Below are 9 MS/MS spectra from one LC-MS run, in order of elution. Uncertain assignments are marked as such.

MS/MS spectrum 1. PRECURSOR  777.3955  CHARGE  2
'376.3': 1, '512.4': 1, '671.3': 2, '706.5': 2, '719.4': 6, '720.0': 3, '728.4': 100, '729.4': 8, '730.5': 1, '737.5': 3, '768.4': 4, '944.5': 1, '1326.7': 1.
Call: [TMT6plex]-RGS[Phospho]GSESAHK[TMT6plex]
Reliability: fairly confident, 90%
Ions assigned: [(728.4, "p-H3PO4++"), (768.4, "p-H2O++"), (737.5, "b5-NH3"), (671.3, "y4"), (944.5, "y7"), (512.4, "b3-H3PO4"), (376.3, "y1")]

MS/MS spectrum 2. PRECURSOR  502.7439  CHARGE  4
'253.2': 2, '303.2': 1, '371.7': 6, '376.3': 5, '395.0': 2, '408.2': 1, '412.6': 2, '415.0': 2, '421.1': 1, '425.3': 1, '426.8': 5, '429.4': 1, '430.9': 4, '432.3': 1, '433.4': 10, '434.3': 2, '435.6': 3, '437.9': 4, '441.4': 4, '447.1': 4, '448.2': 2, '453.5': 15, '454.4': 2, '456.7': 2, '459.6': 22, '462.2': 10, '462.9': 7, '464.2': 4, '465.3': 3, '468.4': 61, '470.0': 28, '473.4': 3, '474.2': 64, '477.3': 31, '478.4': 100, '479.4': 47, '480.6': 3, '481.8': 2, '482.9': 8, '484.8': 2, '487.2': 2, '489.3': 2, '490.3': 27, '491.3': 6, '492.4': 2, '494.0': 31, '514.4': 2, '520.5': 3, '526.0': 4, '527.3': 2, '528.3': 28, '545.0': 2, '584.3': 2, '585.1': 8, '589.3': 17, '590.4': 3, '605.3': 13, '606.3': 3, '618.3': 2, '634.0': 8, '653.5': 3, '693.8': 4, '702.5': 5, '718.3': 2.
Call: [TMT6plex]-TEEERT[Phospho]PNHDGGK[TMT6plex]
Reliability: confident, 98%
Ions assigned: [(478.4, "p-H3PO4++++"), (474.2, "y10+++"), (477.3, "y7++"), (528.3, "b6++"), (490.3, "y3"), (589.3, "b3"), (605.3, "y4"), (433.4, "y2"), (585.1, "b8-H3PO4++"), (634.0, "b8++"), (491.3, "y3 isotope"), (376.3, "y1"), (653.5, "b9-H3PO4++"), (590.4, "b3 isotope"), (606.3, "y4 isotope"), (434.3, "y2 isotope")]

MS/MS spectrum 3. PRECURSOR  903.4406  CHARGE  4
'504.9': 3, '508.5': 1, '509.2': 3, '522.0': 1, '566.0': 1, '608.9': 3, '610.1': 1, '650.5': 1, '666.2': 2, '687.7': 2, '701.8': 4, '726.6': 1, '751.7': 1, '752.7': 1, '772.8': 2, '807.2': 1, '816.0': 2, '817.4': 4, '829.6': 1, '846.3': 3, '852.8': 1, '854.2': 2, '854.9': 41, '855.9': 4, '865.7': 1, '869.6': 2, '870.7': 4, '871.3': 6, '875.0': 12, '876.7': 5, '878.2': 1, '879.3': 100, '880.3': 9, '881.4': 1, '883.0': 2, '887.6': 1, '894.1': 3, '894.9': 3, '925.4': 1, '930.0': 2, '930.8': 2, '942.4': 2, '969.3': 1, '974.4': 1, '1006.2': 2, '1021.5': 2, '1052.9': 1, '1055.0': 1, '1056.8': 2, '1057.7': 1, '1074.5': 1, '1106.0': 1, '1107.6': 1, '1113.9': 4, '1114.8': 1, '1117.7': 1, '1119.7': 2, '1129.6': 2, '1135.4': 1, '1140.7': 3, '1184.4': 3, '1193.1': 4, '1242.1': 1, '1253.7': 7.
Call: [TMT6plex]-K[TMT6plex]AEGATLSNATGAVESTS[Phospho]QAGDRGSVSSYDR
Reliability: doubtful, 20%
Close rivals: [TMT6plex]-K[TMT6plex]AEGATLSNATGAVES[Phospho]TSQAGDRGSVSSYDR - doubtful, 20%; [TMT6plex]-K[TMT6plex]AEGATLSNATGAVESTSQAGDRGS[Phospho]VSSYDR - doubtful, 15%; [TMT6plex]-K[TMT6plex]AEGATLSNATGAVESTSQAGDRGSVSS[Phospho]YDR - doubtful, 10%
The fragments leave the site open.
Ions assigned, taking the likeliest candidate: [(879.3, "p-H3PO4++++"), (608.9, "b8++"), (1006.2, "y20-H3PO4++")]

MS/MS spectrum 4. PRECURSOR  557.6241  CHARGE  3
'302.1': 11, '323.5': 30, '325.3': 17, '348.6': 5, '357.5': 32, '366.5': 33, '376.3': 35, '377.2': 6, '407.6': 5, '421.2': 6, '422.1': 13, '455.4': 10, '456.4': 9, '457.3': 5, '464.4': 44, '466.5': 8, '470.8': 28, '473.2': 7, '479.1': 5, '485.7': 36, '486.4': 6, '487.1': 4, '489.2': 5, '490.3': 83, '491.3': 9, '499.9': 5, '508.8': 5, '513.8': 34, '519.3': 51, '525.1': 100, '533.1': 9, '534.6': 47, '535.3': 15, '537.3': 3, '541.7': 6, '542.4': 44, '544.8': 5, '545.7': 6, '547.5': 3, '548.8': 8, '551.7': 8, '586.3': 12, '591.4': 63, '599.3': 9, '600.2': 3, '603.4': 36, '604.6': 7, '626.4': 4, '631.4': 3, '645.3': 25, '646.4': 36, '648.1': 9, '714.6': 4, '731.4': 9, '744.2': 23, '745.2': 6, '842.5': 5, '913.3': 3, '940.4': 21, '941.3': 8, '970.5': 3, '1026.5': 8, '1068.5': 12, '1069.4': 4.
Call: [TMT6plex]-S[Phospho]ESMPVQLNK[TMT6plex]
Reliability: tentative, 55%
Close rivals: [TMT6plex]-SES[Phospho]MPVQLNK[TMT6plex] - tentative, 45%
The fragments leave the site open.
Ions assigned, taking the likeliest candidate: [(525.1, "p-H3PO4+++"), (490.3, "y2"), (591.4, "b8++"), (534.6, "b7++"), (542.4, "b8-H3PO4++"), (464.4, "y6++"), (603.4, "y3"), (485.7, "b7-H3PO4++"), (646.4, "b4-H3PO4"), (376.3, "y1"), (366.5, "y4++"), (470.8, "b6++"), (744.2, "b4"), (940.4, "b6"), (422.1, "b6-H3PO4++"), (1068.5, "b7"), (586.3, "y3-NH3"), (302.1, "y3++"), (648.1, "b9++"), (731.4, "y4"), (491.3, "y2 isotope"), (599.3, "b9-H3PO4++"), (941.3, "b6 isotope"), (604.6, "y3 isotope"), (377.2, "y1 isotope"), (745.2, "b4 isotope"), (421.2, "b5++"), (842.5, "b6-H3PO4"), (1069.4, "b7 isotope"), (970.5, "b7-H3PO4")]

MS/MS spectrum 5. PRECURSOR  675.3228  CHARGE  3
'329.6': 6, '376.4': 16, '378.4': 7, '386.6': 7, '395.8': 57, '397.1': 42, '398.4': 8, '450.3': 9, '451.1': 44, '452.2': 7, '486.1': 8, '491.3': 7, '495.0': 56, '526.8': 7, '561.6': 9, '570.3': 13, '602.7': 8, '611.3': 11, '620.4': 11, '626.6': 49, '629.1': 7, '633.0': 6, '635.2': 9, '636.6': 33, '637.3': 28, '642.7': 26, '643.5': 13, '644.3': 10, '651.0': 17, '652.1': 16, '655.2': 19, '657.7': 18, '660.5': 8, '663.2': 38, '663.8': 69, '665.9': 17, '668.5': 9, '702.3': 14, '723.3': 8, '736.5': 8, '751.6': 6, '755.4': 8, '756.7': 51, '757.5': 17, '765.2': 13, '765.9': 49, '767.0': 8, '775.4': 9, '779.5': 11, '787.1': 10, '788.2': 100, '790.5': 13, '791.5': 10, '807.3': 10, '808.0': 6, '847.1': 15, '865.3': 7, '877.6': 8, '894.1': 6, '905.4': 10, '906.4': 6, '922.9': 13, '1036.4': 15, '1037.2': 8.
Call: [Acetyl]-SALT[Phospho]PPTDMPTPTTDK[TMT6plex]
Reliability: tentative, 45%
Close rivals: [Acetyl]-S[Phospho]ALTPPTDMPTPTTDK[TMT6plex] - tentative, 40%; [Acetyl]-SALTPPT[Phospho]DMPTPTTDK[TMT6plex] - doubtful, 10%
The fragments leave the site open.
Ions assigned, taking the likeliest candidate: [(395.8, "y5++ or b7++"), (495.0, "y7++ or b4"), (765.9, "y12++"), (397.1, "b4-H3PO4"), (642.7, "p-H3PO4+++"), (376.4, "y1"), (1036.4, "b9"), (790.5, "y5"), (905.4, "b8"), (668.5, "y10++"), (491.3, "y2"), (906.4, "b8 isotope")]

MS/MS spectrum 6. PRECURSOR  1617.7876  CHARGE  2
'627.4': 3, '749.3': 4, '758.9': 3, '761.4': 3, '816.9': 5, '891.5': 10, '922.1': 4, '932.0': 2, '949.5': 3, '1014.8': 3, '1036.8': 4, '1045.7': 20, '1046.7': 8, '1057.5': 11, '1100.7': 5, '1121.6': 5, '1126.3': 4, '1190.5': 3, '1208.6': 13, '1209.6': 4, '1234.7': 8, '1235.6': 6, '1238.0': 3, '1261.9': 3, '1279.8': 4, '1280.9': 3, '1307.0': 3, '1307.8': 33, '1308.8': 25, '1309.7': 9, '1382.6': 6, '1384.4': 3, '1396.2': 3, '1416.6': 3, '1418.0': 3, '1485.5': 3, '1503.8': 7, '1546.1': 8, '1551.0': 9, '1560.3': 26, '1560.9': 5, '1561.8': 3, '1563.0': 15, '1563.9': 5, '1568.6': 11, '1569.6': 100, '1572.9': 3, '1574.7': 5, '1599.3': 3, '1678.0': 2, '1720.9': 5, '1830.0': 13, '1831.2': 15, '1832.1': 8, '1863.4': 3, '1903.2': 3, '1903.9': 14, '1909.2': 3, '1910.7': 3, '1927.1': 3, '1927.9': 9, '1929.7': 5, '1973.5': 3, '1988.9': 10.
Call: [TMT6plex]-TEATQGLDYVPSAGTIS[Phospho]PTSSLEEDK[TMT6plex]
Reliability: fairly confident, 90%
Ions assigned: [(1307.8, "b10"), (1308.8, "b10 isotope"), (1045.7, "b8"), (1831.2, "y15"), (1563.0, "b13"), (1830.0, "y16-H3PO4"), (1208.6, "b9"), (1927.9, "y16"), (1832.1, "y15 isotope"), (1234.7, "y9"), (1235.6, "y9 isotope"), (1720.9, "b15"), (1563.9, "b13 isotope"), (1279.8, "a10"), (1036.8, "y7"), (749.3, "y4"), (1903.2, "b17-H3PO4"), (949.5, "y6")]

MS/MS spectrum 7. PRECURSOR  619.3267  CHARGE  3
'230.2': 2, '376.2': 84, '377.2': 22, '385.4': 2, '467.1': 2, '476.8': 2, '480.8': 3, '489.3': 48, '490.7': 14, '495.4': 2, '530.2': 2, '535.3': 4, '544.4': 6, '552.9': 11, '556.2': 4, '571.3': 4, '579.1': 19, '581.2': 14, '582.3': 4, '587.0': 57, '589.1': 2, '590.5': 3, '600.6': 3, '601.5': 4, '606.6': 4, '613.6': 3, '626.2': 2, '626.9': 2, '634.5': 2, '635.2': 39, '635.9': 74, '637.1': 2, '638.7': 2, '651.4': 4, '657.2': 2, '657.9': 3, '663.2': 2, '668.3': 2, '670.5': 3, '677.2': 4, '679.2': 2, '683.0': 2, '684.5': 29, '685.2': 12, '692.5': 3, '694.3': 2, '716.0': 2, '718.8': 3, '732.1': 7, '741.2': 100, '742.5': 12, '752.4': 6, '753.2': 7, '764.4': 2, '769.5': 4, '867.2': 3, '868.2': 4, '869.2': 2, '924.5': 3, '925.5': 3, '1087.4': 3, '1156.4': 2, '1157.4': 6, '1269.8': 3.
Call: [TMT6plex]-YYPVDGYS[Phospho]LLK[TMT6plex]
Reliability: confident, 99%
Ions assigned: [(741.2, "b10++"), (376.2, "y1"), (587.0, "p-H3PO4+++"), (489.3, "y2"), (635.2, "b9-H3PO4++"), (684.5, "b9++"), (377.2, "y1 isotope"), (579.1, "b8-H3PO4++"), (552.9, "y7++"), (556.2, "b2"), (769.5, "y4"), (535.3, "b7-H2O++"), (924.5, "b6")]

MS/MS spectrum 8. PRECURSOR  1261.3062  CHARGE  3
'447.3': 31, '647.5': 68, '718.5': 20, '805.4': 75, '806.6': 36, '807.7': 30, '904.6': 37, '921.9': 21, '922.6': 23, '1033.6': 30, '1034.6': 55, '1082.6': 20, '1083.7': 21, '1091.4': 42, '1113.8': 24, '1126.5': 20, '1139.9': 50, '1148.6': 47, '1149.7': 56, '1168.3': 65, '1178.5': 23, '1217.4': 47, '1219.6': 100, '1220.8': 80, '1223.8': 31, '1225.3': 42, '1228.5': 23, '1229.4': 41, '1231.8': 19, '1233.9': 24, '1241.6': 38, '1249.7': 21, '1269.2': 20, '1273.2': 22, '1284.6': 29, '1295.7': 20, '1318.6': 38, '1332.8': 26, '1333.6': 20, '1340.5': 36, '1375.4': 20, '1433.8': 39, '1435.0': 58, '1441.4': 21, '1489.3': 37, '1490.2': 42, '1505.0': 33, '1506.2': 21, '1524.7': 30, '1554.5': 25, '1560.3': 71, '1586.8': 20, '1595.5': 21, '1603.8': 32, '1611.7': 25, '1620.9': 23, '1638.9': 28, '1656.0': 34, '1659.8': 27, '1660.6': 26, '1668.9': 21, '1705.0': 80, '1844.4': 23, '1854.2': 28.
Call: [TMT6plex]-HLSNVSSTGSIDMVDS[Phospho]PQLATLADEVSASLAK[TMT6plex]
Reliability: tentative, 50%
Close rivals: [TMT6plex]-HLS[Phospho]NVSSTGSIDMVDSPQLATLADEVSASLAK[TMT6plex] - doubtful, 10%; [TMT6plex]-HLSNVS[Phospho]STGSIDMVDSPQLATLADEVSASLAK[TMT6plex] - doubtful, 10%; [TMT6plex]-HLSNVSS[Phospho]TGSIDMVDSPQLATLADEVSASLAK[TMT6plex] - doubtful, 10%
The fragments leave the site open.
Ions assigned, taking the likeliest candidate: [(1219.6, "y10"), (1220.8, "y10 isotope"), (805.4, "y6"), (647.5, "y4"), (1139.9, "b19++"), (1148.6, "y9"), (1433.8, "y12"), (1489.3, "b26++"), (904.6, "y7"), (806.6, "y6 isotope"), (1505.0, "y13"), (447.3, "y2"), (1033.6, "y8"), (1284.6, "a11"), (1332.8, "y11"), (1611.7, "b29++"), (1178.5, "y20++"), (1228.5, "p-H3PO4+++"), (1273.2, "b22-H2O++"), (921.9, "y16++ or b16-H3PO4++"), (1295.7, "b11-NH3"), (1126.5, "b20-H3PO4++"), (718.5, "y5"), (1333.6, "y11 isotope"), (1375.4, "b24++")]

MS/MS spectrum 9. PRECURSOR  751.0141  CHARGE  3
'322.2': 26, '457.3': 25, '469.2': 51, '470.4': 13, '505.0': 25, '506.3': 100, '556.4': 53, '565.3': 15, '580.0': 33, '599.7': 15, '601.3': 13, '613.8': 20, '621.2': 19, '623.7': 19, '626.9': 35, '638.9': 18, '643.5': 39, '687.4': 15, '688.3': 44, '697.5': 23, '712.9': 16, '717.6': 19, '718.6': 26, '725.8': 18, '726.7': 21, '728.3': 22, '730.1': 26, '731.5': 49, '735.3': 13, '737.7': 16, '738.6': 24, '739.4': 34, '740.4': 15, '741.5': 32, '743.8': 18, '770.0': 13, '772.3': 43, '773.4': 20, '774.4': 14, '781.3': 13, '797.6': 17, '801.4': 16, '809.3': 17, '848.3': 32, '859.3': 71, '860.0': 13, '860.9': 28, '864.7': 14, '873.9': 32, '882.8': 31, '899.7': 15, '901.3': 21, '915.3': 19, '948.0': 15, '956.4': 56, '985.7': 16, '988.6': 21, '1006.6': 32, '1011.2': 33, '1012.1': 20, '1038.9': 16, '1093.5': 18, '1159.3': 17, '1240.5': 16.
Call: [TMT6plex]-SQS[Phospho]LTNAFSFSESSFFR
Reliability: tentative, 45%
Close rivals: [TMT6plex]-S[Phospho]QSLTNAFSFSESSFFR - tentative, 40%; [TMT6plex]-SQSLT[Phospho]NAFSFSESSFFR - doubtful, 15%
The fragments leave the site open.
Ions assigned, taking the likeliest candidate: [(859.3, "y7"), (956.4, "b15-H2O++"), (556.4, "y4"), (469.2, "y3"), (731.5, "b11-H2O++"), (772.3, "y6"), (643.5, "y5"), (1011.2, "b7"), (580.0, "b8++"), (848.3, "b13++"), (1006.6, "y8"), (882.8, "b14-H2O++"), (322.2, "y2"), (718.6, "p-H3PO4+++"), (728.3, "b5-H3PO4"), (1012.1, "b7 isotope"), (773.4, "y6 isotope"), (623.7, "b9++"), (621.2, "y10++"), (1093.5, "y9"), (809.3, "b5-NH3"), (1240.5, "y10"), (1038.9, "b16++")]

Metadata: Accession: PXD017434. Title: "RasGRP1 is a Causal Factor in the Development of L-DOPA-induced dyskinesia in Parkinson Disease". Source organism: Mus musculus. Experimental condition: material: striatum; treatment: L-DOPA; extract: phosphopeptide enrichment (Fe-NTA). The digest was prepared with trypsin. Peptides were fragmented with CID and the spectra were recorded on Orbitrap Fusion. The fragment scans are low resolution (about ±0.5 m/z).